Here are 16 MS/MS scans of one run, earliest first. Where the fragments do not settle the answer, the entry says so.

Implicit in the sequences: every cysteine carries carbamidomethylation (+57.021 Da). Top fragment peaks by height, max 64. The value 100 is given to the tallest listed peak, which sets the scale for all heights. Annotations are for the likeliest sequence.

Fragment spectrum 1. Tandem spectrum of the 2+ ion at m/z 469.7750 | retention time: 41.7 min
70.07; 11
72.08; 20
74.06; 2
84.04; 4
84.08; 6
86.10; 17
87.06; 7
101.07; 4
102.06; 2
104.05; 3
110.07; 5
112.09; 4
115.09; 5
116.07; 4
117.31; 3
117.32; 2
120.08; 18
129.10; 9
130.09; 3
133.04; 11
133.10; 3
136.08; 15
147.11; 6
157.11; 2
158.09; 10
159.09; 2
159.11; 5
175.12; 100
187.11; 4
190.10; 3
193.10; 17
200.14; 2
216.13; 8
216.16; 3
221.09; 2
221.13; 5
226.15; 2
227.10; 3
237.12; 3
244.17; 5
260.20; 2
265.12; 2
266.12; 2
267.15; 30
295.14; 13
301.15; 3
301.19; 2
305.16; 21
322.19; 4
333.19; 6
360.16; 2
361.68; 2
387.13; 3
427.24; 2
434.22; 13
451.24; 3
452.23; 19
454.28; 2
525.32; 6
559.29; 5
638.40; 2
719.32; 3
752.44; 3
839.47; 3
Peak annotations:
- 147.11: y(1) +K
- 260.20: y(2) +L
- 454.28: y(4) +GH
- 525.32: y(5) +A
- 638.40: y(6) +I
- 752.44: y(7) +N
- 839.47: y(8) +S
- 187.11: b(2) +VS
- 301.15: b(3) +N
- 129.10: y(1)-H2O
- 130.09: y(1)-NH3
- 159.11: a(2)
- 72.08: Imm-V
- 84.08: Imm-K-NH3
- 86.10: Imm-L/I
- 87.06: Imm-N
- 110.07: Imm-H
Call: VSNIAGHLK
Confidence: 95%
Could also be: nothing close

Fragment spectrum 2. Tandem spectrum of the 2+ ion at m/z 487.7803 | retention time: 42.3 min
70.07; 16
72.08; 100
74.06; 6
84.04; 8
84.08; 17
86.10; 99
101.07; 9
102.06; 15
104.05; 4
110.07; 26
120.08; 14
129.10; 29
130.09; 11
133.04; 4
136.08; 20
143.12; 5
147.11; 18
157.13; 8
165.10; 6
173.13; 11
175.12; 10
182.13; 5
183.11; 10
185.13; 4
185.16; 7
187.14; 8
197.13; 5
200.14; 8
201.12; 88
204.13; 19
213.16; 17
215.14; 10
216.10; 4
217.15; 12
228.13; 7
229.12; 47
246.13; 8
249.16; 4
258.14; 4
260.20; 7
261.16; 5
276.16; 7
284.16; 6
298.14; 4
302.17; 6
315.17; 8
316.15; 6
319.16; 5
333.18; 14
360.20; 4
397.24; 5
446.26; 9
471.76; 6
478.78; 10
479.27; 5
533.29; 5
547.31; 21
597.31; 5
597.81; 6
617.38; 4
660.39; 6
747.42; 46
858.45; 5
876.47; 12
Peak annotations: nothing assigned
Call: no peptide assigned

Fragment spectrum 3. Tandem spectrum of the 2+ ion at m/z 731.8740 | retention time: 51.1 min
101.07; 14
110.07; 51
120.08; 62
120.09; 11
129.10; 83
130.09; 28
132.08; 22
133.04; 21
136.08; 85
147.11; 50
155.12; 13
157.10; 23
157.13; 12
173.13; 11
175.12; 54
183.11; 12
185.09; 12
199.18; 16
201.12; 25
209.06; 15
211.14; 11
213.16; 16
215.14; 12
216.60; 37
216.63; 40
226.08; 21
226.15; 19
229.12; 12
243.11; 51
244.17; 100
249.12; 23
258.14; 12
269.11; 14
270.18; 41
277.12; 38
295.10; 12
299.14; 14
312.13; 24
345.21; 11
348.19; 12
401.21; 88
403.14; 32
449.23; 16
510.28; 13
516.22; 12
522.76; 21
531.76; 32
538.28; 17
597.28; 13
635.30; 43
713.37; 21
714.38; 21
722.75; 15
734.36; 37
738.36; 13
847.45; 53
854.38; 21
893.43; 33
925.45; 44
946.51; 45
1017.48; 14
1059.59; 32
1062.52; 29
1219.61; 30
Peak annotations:
- 147.11: y(1) +K
- 348.19: y(4) +GSG
- 449.23: y(5) +T
- 635.30: y(7) +GE
- 734.36: y(8) +V
- 847.45: y(9) +L
- 946.51: y(10) +V
- 1059.59: y(11) +I
- 243.11: b(2) +NQ
- 403.14: b(3) +C
- 516.22: b(4) +I
- 129.10: y(1)-H2O
- 130.09: y(1)-NH3
- 226.08: b(2)-NH3
- 597.28: b(5)-H2O
- 270.18: LVG internal
- 101.07: Imm-Q
- 133.04: Imm-C(cam)
Call: NQCIVLVGETGSGK at M+1
Confidence: 99%
Could also be: nothing close

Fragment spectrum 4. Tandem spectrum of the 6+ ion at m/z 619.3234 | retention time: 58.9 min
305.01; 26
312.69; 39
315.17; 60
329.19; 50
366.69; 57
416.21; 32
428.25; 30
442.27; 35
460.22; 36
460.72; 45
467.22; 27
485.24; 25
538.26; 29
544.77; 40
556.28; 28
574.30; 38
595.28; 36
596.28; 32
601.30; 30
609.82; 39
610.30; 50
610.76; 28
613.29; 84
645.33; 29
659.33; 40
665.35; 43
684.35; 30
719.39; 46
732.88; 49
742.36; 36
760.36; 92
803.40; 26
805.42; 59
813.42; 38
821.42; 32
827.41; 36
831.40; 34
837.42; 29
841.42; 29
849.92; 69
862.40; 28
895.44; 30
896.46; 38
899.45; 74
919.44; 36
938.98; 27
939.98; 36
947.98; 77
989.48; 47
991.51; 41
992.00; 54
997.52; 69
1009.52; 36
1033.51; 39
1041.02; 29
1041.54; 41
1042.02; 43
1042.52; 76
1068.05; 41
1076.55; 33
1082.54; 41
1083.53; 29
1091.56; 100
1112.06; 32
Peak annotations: nothing assigned
Call: unassigned

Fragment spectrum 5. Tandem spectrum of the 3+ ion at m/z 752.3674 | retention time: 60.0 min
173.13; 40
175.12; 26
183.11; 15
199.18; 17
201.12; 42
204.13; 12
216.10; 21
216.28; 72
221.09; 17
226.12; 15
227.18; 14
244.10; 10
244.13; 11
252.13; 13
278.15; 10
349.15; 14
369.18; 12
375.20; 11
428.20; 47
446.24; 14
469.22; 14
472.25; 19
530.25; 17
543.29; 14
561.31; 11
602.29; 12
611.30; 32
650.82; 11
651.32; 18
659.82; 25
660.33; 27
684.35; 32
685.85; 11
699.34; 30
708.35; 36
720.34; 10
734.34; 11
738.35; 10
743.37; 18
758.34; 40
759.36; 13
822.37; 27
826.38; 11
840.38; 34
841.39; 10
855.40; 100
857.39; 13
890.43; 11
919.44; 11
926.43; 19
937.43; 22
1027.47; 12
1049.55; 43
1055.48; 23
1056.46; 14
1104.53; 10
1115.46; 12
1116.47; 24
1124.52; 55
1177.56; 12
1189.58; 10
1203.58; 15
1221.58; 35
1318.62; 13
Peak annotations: nothing assigned
Call: unassigned

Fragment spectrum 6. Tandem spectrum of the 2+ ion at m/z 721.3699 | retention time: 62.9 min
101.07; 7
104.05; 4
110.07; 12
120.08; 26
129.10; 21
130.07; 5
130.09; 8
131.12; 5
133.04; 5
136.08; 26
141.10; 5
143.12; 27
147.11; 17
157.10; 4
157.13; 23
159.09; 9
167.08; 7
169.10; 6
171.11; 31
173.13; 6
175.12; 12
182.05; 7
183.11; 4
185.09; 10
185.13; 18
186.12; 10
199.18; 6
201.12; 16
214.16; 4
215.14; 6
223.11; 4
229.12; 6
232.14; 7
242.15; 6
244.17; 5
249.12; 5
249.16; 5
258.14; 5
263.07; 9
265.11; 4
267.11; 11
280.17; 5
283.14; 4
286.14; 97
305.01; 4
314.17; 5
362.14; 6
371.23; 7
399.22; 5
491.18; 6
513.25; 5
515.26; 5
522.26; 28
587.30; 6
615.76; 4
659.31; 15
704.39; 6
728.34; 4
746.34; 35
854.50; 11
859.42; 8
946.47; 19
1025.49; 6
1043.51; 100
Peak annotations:
- 175.12: y(1) +R
- 232.14: y(2) +G
- 515.26: y(5) +GPE
- 659.31: y(7) +GS
- 746.34: y(8) +S
- 859.42: y(9) +L
- 946.47: y(10) +S
- 1043.51: y(11) +P
- 522.26: y(11)^2+
- 171.11: b(2) +GI
- 286.14: b(3) +N(deam)
- 399.22: b(4) +L
- 1025.49: y(11)-H2O
- 513.25: y(11)-H2O^2+
- 143.12: a(2)
- 258.14: a(3)
- 371.23: a(4)
- 157.10: PS-CO internal
- 167.08: PS-H2O internal
- 173.13: SL-CO internal
- 183.11: SL-H2O internal
- 185.09: PS internal
- 201.12: SL internal
- 229.12: IN(deam) internal
Call: GIN(deam)LPSLSGSGPEGR
Confidence: 90%
Could also be: nothing close

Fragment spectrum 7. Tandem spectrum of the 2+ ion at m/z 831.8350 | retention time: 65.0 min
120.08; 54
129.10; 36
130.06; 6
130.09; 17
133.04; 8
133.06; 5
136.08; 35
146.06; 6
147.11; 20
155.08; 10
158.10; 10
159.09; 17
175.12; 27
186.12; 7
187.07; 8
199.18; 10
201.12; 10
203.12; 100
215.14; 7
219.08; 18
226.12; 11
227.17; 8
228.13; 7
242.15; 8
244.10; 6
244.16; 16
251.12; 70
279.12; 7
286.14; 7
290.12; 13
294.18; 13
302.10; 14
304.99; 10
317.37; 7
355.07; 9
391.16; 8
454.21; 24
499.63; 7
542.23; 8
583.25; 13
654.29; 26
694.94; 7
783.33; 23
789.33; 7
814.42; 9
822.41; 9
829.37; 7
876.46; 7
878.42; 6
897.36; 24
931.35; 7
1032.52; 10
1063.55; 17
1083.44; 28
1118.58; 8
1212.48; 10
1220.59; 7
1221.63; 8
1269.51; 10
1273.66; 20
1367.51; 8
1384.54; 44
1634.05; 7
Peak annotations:
- 147.11: y(1) +K
- 294.18: y(2) +F
- 454.21: y(3) +C
- 583.25: y(4) +E
- 654.29: y(5) +A
- 783.33: y(6) +E
- 897.36: y(7) +N
- 1083.44: y(8) +W
- 542.23: y(8)^2+
- 1212.48: y(9) +E
- 1269.51: y(10) +G
- 1384.54: y(11) +N(deam)
- 279.12: b(2) +FM
- 129.10: y(1)-H2O
- 130.09: y(1)-NH3
- 1367.51: y(11)-NH3
- 251.12: a(2)
- 187.07: GE internal
- 302.10: N(deam)GE internal
- 120.08: Imm-F
- 133.04: Imm-C(cam)
- 159.09: Imm-W
Call: FMN(deam)GEWNEAECFK
Confidence: 90%
Could also be: nothing close

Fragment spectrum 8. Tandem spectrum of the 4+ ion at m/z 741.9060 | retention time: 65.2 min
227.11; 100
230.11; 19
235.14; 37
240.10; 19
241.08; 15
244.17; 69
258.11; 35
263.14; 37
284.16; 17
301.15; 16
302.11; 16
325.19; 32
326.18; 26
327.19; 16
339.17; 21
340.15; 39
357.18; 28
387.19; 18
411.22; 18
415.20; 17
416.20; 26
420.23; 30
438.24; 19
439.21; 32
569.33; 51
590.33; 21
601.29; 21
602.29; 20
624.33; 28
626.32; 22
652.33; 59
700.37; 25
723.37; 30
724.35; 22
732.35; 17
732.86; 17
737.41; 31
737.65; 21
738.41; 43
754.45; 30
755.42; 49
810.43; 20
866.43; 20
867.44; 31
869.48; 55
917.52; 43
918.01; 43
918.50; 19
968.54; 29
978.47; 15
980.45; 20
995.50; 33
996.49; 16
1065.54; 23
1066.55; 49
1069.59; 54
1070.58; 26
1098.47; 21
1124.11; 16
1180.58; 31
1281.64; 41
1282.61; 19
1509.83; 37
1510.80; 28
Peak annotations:
- 810.43: y(7)
- 301.15: b(3) +SNV
- 754.45: b(8)
- 1510.80: b(15)
- 869.48: b(17)^2+ +LN
- 737.41: precursor-NH3^4+
- 737.65: precursor-NH3^4+ iso1
Call: SNVILIGGVNEKGQTLNSVVMYDVKTGK at M+1
Confidence: 25%
Could also be: other (75%)

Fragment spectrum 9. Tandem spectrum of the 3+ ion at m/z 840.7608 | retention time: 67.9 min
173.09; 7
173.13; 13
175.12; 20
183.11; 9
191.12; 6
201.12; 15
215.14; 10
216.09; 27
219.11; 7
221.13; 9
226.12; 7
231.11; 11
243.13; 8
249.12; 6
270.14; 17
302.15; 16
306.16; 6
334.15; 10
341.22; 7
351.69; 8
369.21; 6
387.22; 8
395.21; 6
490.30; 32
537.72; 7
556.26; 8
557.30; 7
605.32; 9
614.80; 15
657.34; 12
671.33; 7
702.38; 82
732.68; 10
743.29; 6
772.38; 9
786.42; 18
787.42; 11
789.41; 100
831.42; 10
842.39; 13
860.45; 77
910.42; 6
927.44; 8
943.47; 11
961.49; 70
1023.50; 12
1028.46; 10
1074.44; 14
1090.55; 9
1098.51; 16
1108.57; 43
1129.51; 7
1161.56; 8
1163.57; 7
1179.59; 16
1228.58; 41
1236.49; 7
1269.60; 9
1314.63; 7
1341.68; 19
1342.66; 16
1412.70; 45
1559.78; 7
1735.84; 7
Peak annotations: nothing assigned
Call: no peptide assigned

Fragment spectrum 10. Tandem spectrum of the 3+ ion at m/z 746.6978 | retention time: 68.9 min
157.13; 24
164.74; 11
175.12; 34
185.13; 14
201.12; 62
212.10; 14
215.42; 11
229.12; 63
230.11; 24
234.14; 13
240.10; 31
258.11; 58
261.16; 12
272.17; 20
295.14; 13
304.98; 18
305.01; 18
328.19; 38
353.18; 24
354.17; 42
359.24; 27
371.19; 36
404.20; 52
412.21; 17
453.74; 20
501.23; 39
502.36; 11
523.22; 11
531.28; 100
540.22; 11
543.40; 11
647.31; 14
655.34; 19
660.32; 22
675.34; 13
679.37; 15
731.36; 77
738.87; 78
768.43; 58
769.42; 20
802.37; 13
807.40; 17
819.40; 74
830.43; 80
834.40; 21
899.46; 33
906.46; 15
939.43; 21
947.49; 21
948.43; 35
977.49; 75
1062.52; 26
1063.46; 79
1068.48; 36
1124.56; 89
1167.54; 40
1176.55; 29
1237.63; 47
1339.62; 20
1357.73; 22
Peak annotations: nothing assigned
Call: unidentified

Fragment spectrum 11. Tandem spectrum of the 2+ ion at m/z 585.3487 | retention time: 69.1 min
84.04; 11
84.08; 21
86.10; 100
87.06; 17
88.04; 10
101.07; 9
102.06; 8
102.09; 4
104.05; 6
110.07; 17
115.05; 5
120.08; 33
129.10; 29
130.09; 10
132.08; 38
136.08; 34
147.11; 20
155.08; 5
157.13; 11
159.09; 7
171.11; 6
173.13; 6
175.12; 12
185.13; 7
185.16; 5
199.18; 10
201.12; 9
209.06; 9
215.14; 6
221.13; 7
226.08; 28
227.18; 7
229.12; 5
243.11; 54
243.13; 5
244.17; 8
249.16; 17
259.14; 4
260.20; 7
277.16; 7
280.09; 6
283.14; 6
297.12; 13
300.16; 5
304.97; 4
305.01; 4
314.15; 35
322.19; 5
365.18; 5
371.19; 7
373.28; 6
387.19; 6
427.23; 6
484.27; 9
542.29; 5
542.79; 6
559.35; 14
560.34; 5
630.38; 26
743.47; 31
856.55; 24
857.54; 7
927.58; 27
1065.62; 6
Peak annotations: nothing assigned
Call: no confident match

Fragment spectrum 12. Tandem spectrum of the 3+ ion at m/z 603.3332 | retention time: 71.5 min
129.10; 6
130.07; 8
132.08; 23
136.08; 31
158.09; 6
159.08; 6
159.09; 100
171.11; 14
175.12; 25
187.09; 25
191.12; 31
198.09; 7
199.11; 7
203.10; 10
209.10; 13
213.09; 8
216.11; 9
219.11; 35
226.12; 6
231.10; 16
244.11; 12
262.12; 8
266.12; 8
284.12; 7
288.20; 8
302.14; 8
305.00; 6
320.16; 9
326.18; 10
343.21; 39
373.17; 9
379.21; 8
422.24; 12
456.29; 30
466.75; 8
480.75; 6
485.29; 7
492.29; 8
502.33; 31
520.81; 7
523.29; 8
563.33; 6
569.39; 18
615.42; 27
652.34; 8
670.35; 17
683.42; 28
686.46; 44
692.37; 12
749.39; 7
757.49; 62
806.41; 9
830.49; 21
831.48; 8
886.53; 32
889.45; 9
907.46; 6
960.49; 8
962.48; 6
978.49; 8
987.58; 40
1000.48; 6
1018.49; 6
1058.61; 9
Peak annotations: nothing assigned
Call: unidentified

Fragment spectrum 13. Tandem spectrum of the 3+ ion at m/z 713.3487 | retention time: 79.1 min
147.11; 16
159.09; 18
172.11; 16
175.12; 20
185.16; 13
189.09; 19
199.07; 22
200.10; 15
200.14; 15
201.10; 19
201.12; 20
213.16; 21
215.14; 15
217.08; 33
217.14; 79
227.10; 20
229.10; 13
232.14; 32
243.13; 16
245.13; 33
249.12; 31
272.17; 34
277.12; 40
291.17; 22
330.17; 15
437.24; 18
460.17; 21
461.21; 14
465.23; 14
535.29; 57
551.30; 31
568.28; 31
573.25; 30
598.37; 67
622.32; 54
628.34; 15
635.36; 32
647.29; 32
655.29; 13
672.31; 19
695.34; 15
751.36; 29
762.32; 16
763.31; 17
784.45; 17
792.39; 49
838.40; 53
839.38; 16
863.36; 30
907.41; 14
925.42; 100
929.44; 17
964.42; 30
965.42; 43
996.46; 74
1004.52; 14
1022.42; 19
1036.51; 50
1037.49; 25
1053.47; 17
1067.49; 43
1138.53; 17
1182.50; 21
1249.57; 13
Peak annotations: nothing assigned
Call: no reliable match

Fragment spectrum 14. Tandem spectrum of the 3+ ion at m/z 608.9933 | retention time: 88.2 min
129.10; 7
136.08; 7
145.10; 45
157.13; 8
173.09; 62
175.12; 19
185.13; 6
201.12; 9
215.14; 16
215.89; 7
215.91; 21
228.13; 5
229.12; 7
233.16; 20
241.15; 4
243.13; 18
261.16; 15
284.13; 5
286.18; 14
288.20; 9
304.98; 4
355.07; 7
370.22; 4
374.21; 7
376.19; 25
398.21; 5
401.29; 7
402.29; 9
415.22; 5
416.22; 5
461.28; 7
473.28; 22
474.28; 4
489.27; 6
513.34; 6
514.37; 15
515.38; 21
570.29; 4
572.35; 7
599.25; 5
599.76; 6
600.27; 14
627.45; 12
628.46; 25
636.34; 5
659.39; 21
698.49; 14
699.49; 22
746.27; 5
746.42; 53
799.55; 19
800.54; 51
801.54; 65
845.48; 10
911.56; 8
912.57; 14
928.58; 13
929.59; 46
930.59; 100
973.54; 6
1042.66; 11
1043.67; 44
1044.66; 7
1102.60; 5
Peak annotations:
- 175.12: y(1) +R
- 374.21: y(3) +QA
- 473.28: y(4) +V
- 572.35: y(5) +V
- 659.39: y(6) +S
- 746.42: y(7) +S
- 845.48: y(8) +V
- 973.54: y(9) +Q
- 261.16: b(2) +LF
- 376.19: b(3) +D
- 489.27: b(4) +I
- 636.34: b(5) +F
- 233.16: a(2)
- 461.28: a(4)
- 286.18: SVV internal
Call: LFDIFSQQVSSVVQAR at M+1
Confidence: 95%
Could also be: nothing close

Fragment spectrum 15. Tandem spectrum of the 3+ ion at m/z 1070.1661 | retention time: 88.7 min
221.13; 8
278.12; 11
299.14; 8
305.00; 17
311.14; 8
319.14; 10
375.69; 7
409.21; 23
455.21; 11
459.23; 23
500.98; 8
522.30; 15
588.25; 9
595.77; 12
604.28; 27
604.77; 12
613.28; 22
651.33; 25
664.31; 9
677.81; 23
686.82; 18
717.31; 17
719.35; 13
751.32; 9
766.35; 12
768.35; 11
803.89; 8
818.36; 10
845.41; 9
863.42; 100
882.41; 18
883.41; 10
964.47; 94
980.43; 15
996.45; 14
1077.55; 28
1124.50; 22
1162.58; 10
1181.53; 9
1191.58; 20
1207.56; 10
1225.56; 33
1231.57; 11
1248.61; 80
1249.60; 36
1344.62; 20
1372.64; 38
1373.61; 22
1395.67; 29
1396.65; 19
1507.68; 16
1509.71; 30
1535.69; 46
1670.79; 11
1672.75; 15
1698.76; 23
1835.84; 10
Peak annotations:
- 409.21: y(3) +FDK
- 522.30: y(4) +L
- 651.33: y(5) +E
- 766.35: y(6) +D
- 863.42: y(7) +P
- 964.47: y(8) +T
- 1077.55: y(9) +I
- 1191.58: y(10) +N
- 1248.61: y(11) +G
- 1395.67: y(12) +F
- 1509.71: y(13) +N
- 1835.84: y(15) +YY
- 459.23: b(4)
- 719.35: b(6) +PY
- 882.41: b(7) +Y
- 996.45: b(8) +N
- 1124.50: b(9) +Q
- 1225.56: b(10) +T
- 613.28: b(10)^2+
- 1372.64: b(11) +F
- 686.82: b(11)^2+
- 1535.69: b(12) +Y
- 768.35: b(12)^2+
- 1698.76: b(13) +Y
- 980.43: b(15)^2+ +NF
- 845.41: y(7)-H2O
- 1231.57: y(11)-NH3
- 1207.56: b(10)-H2O
- 604.28: b(10)-H2O^2+
- 604.77: b(10)-NH3^2+
- 677.81: b(11)-H2O^2+
- 278.12: YN internal
- 311.14: FY internal
- 455.21: PDEL internal
- 588.25: FYYN internal
- 717.31: PDELFD internal
Call: STNRPYYNQTFYYNFGNITPDELFDK at M+1
Confidence: 99%
Could also be: nothing close

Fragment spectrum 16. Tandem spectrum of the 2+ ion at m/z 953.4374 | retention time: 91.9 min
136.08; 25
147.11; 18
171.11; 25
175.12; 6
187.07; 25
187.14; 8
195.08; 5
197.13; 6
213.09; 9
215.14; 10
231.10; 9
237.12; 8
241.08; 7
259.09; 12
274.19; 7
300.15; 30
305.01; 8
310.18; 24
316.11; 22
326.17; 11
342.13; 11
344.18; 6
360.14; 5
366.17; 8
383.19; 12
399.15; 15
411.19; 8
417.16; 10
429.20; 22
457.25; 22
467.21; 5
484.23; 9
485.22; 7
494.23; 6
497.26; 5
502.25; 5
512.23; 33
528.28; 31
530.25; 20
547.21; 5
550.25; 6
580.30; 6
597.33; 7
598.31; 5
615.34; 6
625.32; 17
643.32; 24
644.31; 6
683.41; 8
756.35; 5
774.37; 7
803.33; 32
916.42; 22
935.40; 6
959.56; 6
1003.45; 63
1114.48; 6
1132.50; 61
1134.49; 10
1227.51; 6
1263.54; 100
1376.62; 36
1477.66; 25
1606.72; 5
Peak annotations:
- 147.11: y(1) +K
- 310.18: y(2) +Y
- 457.25: y(3) +F
- 528.28: y(4) +A
- 803.33: y(6) +CN(deam)
- 916.42: y(7) +L
- 1003.45: y(8) +S
- 1132.50: y(9) +E
- 1376.62: y(11) +LM
- 1477.66: y(12) +T
- 1606.72: y(13) +E
- 171.11: b(2) +LG
- 300.15: b(3) +E
- 429.20: b(4) +E
- 530.25: b(5) +T
- 774.37: b(7) +LM
- 1114.48: y(9)-H2O
- 411.19: b(4)-H2O
- 512.23: b(5)-H2O
- 625.32: b(6)-H2O
- 756.35: b(7)-H2O
- 502.25: a(5)
- 187.07: GE internal
- 187.14: TL-CO internal
- 197.13: TL-H2O internal
- 213.09: ET-H2O internal
- 215.14: TL internal
- 231.10: ET internal
- 241.08: EE-H2O internal
- 259.09: EE internal
- 316.11: GEE internal
- 326.17: ETL-H2O internal
- 342.13: EET-H2O internal
- 344.18: ETL internal
- 360.14: EET internal
- 417.16: GEET internal
- 136.08: Imm-Y
Call: LGEETLMESLCN(deam)AFYK
Confidence: 99%
Could also be: nothing close

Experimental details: Enzyme used for proteolysis: trypsin. Data were collected with HCD fragmentation on Q Exactive HF-X.